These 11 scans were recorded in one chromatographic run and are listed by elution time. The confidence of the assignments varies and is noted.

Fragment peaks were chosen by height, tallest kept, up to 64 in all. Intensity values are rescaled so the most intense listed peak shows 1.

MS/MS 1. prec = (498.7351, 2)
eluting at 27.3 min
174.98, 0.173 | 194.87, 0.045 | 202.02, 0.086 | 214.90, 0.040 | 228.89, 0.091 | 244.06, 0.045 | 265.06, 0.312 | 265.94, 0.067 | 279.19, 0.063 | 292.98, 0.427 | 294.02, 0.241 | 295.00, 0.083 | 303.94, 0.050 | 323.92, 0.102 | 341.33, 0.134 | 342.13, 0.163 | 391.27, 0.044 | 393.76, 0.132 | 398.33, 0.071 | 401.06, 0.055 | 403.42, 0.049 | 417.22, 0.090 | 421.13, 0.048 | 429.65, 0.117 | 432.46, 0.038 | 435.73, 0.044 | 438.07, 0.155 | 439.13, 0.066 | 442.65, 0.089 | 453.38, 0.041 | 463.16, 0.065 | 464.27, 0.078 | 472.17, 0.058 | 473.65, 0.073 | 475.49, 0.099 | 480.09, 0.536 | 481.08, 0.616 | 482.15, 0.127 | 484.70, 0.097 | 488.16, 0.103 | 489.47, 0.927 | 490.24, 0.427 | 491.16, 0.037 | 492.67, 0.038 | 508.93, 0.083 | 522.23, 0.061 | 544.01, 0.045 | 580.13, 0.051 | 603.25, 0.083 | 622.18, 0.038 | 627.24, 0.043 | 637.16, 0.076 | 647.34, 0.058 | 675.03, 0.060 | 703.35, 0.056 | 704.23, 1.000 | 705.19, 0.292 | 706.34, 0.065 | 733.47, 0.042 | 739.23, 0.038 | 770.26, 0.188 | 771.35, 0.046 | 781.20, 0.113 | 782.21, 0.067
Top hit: YETDAIQ[Deamidated]R
ID confidence: very strong
Precursor neutral mass: 995.456 Da
Peak identities:
- y6, 704.23
- prec-H2O++, 489.47
- b2, 292.98
- a2, 265.06
- y6 isotope, 705.19
- y1, 174.98
- y4, 488.16
- y3 or y7++, 417.22
- y5, 603.25
- b4, 508.93
- b5, 580.13

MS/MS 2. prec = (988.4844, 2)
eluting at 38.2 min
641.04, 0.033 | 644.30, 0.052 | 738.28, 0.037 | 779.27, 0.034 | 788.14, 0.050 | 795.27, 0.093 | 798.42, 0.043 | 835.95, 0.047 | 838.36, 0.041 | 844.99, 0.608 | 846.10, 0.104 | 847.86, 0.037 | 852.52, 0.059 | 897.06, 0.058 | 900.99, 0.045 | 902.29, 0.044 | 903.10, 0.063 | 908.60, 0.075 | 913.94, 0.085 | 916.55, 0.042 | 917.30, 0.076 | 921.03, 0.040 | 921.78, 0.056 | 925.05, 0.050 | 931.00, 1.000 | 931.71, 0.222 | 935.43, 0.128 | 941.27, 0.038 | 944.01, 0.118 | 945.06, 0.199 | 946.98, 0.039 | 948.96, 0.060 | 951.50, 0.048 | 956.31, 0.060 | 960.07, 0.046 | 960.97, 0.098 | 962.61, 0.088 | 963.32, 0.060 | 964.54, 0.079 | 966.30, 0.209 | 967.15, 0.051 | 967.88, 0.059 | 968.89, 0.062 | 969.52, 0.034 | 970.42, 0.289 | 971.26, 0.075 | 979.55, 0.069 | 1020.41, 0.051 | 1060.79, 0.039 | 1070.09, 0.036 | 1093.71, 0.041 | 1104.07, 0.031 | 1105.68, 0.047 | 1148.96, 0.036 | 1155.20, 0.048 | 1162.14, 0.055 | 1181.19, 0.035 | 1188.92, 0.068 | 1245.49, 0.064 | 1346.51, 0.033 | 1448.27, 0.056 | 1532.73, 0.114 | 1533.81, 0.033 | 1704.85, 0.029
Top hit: N[Deamidated]GDRGETGPAGPAGPIGPAGAR
ID confidence: strong
Precursor neutral mass: 1974.954 Da
Peak identities:
- y21++, 931.00
- y19++, 844.99
- y18, 1532.73
- y9, 795.27
- y15, 1245.49
- y11, 963.32
- b10, 956.31
- y12, 1020.41
- b8, 788.14
- y8, 738.28
- y18 isotope, 1533.81
- y16, 1346.51

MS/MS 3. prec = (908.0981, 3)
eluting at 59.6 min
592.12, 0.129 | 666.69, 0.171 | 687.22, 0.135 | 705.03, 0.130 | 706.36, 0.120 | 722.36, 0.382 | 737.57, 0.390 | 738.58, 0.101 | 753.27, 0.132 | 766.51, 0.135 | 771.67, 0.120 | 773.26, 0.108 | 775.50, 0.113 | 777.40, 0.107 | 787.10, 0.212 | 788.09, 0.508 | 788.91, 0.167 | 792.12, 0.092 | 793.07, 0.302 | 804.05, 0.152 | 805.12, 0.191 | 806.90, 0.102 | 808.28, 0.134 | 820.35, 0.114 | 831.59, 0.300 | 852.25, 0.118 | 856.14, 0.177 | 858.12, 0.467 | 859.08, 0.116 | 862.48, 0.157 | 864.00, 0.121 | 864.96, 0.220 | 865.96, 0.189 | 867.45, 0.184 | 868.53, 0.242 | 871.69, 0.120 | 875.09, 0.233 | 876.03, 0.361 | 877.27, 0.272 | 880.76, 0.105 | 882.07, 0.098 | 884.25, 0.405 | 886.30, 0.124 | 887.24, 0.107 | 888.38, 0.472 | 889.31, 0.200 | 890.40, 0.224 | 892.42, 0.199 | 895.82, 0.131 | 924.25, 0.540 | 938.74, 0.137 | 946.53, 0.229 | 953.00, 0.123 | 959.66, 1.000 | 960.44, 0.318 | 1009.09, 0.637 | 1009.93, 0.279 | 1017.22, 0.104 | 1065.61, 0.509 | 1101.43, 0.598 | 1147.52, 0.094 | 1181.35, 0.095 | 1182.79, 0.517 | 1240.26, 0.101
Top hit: DGGQYALVAAC[Carbamidomethyl]AAGGQGHAM[Oxidation]IVEAYPK isolated at M+1
ID confidence: strong
Precursor neutral mass: 2721.272 Da (M+1 peak)
Peak identities:
- y19++, 959.66
- y20++, 1009.09
- y22++, 1101.43
- y18++, 924.25
- y23++, 1182.79
- y21++, 1065.61
- y17++, 888.38
- y14++, 737.57
- b10, 946.53
- b6, 592.12
- y6, 706.36

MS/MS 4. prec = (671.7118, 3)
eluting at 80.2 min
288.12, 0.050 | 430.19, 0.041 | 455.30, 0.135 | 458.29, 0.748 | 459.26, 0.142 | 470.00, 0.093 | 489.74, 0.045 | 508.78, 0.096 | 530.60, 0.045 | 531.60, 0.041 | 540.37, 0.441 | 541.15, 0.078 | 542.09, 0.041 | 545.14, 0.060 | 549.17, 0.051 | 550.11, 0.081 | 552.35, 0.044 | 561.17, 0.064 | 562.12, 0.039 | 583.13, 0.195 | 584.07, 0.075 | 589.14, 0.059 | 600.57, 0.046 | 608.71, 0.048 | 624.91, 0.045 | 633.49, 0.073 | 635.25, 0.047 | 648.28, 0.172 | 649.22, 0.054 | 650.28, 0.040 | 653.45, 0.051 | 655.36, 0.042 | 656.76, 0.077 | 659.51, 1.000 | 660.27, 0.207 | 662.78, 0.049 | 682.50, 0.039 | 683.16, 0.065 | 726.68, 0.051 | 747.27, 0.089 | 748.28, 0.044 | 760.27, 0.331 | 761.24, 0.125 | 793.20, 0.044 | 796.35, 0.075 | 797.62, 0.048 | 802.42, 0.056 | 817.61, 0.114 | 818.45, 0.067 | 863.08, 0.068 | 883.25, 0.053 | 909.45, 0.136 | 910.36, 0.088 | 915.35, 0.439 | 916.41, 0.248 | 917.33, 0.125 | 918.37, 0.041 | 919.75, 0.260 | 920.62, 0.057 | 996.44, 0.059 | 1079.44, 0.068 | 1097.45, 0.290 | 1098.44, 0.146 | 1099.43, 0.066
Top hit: LVIGQN[Deamidated]GILSTPAVSC[Carbamidomethyl]IIR isolated at M+1
ID confidence: strong
Precursor neutral mass: 2012.114 Da (M+1 peak)
Peak identities:
- y8++, 458.29
- b11-H2O++, 540.37
- y8, 915.35
- b11, 1097.45
- b18++, 919.75
- y8 isotope, 916.41
- y5, 648.28
- b11 isotope, 1098.44
- b9, 909.45
- b9++, 455.30
- y9++, 508.78
- y6, 747.27
- b9 isotope, 910.36
- b8, 796.35
- b11-H2O, 1079.44
- b7, 683.16
- y4, 561.17
- b10, 996.44
- y5 isotope, 649.22
- b11++, 549.17
- y2, 288.12
- y11++, 608.71
- y10++, 552.35
- y6 isotope, 748.28

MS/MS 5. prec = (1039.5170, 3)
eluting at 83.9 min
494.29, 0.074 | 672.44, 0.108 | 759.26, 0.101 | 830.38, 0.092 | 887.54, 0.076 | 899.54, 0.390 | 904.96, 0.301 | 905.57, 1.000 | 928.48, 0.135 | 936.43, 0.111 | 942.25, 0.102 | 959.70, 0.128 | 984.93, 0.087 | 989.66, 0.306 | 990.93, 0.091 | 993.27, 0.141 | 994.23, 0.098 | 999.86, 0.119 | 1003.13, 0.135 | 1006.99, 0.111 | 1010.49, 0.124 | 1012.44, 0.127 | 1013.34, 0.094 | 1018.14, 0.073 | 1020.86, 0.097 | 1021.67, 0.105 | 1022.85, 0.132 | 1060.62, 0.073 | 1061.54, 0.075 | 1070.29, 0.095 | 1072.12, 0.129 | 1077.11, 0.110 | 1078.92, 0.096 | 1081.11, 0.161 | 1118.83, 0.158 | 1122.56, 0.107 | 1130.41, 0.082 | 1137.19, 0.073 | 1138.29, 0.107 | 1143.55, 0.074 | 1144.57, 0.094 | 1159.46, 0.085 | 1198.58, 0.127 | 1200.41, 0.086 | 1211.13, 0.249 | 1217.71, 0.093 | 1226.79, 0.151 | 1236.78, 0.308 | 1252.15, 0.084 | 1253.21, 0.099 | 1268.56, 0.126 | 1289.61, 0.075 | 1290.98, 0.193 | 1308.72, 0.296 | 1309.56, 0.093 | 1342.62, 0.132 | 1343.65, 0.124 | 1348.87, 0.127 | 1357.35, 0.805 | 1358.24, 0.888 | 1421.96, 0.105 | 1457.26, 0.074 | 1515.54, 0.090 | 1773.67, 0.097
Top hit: GSEEPPVFLEIHYMGSPN[Deamidated]ATEAPLVFVGK
ID confidence: moderate
Also possible: GSEEPPVFLEIHYMGSPNATEAPLVFVGK isolated at M+1 (very weak)
The extra dalton could be deamidation or an isotope peak.
Precursor neutral mass: 3115.529 Da
Peak identities for the leading candidate:
- y25+++, 905.57
- y25++, 1357.35
- y22++, 1211.13
- y20++, 1081.11
- b18++, 993.27
- a9, 928.48
- y20-H2O++, 1072.12
- y9, 959.70
- b11, 1198.58
- y25-H2O++, 1348.87
- b17++, 936.43
- b16, 1773.67
- y8, 830.38
- b16++, 887.54
- b27++, 1457.26
- y10, 1060.62

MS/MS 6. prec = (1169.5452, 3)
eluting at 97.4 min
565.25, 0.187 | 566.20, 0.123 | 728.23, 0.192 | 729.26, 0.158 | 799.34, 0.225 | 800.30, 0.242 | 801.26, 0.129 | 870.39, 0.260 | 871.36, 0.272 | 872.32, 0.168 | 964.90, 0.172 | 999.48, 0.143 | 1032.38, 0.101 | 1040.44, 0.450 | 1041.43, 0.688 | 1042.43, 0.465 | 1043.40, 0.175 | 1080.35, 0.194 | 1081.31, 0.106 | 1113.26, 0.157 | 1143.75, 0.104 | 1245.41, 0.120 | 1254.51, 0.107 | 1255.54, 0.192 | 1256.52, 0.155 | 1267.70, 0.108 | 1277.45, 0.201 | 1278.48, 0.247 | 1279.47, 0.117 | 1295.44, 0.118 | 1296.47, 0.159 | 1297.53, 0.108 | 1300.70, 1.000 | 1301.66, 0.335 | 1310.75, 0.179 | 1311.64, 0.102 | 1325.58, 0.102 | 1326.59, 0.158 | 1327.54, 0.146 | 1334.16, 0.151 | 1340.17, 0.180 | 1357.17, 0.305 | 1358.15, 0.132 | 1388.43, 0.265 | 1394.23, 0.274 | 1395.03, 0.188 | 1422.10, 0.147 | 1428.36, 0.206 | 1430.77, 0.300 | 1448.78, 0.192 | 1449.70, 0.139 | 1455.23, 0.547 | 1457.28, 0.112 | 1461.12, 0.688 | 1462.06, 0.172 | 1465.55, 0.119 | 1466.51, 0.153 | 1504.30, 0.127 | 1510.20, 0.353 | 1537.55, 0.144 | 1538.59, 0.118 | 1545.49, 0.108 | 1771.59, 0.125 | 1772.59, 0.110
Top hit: IEFEQFLPMMQAISNN[Deamidated]KDQGGYEDFVEGLR
ID confidence: very weak
Also possible: IEFEQFLPMMQAISNNKDQ[Deamidated]GGYEDFVEGLR (very weak); IEFEQFLPMMQAISN[Deamidated]NKDQGGYEDFVEGLR (very weak); IEFEQFLPMMQ[Deamidated]AISNNKDQGGYEDFVEGLR (very weak)
The peaks do not settle the modification site.
Precursor neutral mass: 3505.614 Da
Peak identities for the leading candidate:
- y23++, 1300.70
- y24++, 1357.17
- y25++, 1430.77
- b24++, 1394.23
- y17++, 964.90
- b12, 1465.55

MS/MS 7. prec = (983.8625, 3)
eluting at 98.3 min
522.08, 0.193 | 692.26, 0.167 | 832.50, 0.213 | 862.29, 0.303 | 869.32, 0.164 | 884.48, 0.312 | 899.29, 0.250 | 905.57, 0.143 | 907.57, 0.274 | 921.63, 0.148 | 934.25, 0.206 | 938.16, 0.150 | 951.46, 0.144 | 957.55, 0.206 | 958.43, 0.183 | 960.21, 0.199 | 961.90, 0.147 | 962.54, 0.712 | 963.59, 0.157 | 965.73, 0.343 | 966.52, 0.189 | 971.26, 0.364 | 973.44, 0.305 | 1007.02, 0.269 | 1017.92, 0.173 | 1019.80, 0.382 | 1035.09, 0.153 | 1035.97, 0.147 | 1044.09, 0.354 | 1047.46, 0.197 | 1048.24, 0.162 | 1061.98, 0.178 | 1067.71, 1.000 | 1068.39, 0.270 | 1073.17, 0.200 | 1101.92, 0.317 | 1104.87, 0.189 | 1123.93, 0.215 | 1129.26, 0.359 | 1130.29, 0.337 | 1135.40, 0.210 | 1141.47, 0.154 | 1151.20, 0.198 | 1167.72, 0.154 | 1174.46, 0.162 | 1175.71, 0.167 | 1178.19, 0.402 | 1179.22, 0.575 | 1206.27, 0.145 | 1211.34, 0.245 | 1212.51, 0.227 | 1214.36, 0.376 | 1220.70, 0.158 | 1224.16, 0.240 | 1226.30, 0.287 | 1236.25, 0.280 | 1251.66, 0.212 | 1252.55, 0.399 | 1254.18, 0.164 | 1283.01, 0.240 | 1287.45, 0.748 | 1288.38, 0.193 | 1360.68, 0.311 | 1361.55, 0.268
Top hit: TIVAINKDPEAPIFQ[Deamidated]VADYGIVADLFK isolated at M+1
ID confidence: moderate
Also possible: TIVAIN[Deamidated]KDPEAPIFQVADYGIVADLFK isolated at M+1 (very weak)
Precursor neutral mass: 2948.566 Da (M+1 peak)
Peak identities for the leading candidate:
- b18++, 962.54
- b23++, 1214.36
- b21++, 1129.26
- b19++, 1044.09
- y8, 862.29
- y22++, 1226.30
- y16++, 899.29
- y23++, 1283.01
- y19++, 1047.46
- y6, 692.26

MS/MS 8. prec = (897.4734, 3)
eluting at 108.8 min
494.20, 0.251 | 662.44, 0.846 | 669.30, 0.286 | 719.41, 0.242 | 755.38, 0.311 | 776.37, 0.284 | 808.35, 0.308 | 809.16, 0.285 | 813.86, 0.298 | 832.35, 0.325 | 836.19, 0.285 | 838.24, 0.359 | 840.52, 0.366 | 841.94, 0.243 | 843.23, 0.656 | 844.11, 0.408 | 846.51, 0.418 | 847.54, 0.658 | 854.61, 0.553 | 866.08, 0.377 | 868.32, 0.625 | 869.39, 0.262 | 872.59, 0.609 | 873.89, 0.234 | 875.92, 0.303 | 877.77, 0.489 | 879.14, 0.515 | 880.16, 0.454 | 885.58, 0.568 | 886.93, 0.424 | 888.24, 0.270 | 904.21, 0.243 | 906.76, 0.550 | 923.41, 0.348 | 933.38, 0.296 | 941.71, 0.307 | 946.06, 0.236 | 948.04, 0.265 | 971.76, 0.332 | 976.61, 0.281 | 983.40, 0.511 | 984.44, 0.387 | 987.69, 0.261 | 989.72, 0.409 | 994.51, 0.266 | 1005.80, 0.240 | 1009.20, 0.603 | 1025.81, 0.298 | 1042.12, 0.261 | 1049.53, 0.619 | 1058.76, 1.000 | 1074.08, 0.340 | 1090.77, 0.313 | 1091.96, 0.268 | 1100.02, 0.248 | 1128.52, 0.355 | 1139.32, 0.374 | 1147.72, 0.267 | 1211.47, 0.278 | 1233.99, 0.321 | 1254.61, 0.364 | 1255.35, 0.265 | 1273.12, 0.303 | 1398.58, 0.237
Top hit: IGRSEVELVQIVIDGVNYLVDCEK
ID confidence: strong
Precursor neutral mass: 2689.398 Da
Peak identities:
- b12++, 662.44
- b19++, 1049.53
- b16++ or y15++, 854.61
- y8, 983.40
- y8 isotope, 984.44
- y10 or y20++, 1139.32
- y11, 1254.61
- b23++, 1273.12
- b14++, 776.37
- b21-H2O++, 1147.72
- y4, 494.20
- y16++, 904.21
- b13++, 719.41

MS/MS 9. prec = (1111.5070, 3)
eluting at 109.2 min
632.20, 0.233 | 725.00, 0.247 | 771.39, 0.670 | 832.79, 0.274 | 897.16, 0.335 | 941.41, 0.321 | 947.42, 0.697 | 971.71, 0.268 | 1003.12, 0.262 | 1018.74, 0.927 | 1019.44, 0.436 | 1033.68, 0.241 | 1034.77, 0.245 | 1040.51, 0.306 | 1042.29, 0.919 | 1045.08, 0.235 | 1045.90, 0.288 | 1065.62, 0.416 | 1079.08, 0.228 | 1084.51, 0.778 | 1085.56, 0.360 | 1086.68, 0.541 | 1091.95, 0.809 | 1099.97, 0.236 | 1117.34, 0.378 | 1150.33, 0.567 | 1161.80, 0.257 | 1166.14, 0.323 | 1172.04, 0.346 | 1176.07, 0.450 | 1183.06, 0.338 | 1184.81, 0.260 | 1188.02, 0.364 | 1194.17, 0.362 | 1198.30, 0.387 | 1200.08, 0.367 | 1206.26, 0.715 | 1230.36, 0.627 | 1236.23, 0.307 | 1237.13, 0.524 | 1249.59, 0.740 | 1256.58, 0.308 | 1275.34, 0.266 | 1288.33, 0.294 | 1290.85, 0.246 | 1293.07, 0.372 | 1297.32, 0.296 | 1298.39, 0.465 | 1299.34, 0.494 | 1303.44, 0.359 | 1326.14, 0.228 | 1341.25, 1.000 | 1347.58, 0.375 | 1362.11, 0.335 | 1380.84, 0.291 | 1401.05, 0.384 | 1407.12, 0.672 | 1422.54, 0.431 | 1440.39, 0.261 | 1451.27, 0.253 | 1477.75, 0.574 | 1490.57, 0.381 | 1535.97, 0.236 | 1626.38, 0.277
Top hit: LCGGDDDAAGQFFPEAAQVAYQMWELSAVSR
ID confidence: weak
Precursor neutral mass: 3331.499 Da
Peak identities:
- y18++, 1018.74
- y19++, 1091.95
- y10, 1206.26
- y8, 947.42
- b28-H2O++, 1477.75
- b12, 1150.33
- b18++, 897.16
- b13, 1297.32
- b11, 1003.12
- y12, 1440.39
- b27++, 1451.27
- b29++, 1535.97
- y6, 632.20

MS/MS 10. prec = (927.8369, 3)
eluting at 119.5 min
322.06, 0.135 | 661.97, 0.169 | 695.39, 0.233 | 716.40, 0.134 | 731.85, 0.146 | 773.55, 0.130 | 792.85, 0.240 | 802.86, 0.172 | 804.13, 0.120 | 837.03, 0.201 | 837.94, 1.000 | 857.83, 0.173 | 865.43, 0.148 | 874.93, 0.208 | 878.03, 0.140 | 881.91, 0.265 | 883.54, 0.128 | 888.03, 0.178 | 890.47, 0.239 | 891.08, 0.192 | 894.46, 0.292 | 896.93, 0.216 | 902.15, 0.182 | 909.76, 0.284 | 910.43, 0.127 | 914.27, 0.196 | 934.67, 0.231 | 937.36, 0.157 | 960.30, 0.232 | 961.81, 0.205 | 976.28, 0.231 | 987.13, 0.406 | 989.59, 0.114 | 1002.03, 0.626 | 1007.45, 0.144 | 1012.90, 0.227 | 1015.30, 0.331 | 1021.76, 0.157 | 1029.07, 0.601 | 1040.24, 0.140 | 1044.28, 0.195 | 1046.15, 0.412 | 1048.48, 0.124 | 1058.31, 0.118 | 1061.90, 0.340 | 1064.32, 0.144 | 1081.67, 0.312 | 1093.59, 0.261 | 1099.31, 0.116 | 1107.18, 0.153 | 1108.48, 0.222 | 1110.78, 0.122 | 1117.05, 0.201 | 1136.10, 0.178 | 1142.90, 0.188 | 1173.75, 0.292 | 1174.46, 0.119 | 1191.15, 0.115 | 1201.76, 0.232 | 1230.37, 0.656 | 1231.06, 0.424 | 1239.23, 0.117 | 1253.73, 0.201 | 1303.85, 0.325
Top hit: ADLIFVVFDPTKLDVGLELEMLFR isolated at M+1
ID confidence: very weak
Precursor neutral mass: 2780.489 Da (M+1 peak)
Peak identities:
- b15++, 837.94
- b22++, 1230.37
- b18++, 987.13
- y18++, 1061.90
- b23++, 1303.85
- b21++, 1173.75
- y5, 695.39
- b20++, 1108.48
- y7, 937.36
- y2, 322.06

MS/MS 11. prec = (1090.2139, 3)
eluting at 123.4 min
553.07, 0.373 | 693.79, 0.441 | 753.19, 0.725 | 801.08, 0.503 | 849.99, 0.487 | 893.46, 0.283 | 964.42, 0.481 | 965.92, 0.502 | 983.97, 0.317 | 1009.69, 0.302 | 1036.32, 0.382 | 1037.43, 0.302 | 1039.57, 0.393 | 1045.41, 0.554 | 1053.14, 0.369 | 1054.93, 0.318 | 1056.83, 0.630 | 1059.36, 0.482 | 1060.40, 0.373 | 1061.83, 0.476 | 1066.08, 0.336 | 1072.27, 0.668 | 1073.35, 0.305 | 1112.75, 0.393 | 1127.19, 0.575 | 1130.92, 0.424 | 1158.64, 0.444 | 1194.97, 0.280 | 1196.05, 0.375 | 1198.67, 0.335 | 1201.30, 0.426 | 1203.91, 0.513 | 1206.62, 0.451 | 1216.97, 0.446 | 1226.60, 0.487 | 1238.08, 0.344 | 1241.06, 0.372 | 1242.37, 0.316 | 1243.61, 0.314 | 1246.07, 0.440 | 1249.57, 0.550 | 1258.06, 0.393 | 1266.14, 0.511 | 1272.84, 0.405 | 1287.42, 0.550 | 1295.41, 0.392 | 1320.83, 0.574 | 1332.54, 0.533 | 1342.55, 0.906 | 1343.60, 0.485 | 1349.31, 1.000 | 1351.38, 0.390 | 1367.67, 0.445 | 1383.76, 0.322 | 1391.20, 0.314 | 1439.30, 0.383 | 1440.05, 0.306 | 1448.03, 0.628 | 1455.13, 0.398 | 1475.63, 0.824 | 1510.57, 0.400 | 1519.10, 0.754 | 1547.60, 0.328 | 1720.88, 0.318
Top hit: MTQIMFETFNVPAM[Oxidation]YVAIQAVLSLYASGR isolated at M+1
ID confidence: very weak
Also possible: MTQIMFETFNVPAM[Oxidation]YVAIQ[Deamidated]AVLSLYASGR (very weak)
Precursor neutral mass: 3267.620 Da (M+1 peak)
Peak identities for the leading candidate:
- b11, 1342.55
- b26++, 1475.63
- b27++, 1519.10
- y7, 753.19
- y14, 1448.03
- y24++, 1332.54
- b11 isotope, 1343.60
- b28++, 1547.60
- b25++, 1440.05

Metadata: Proteolytic enzyme: trypsin. The fragmentation method was CID. MS2 resolution: low (0.5 m/z tolerance).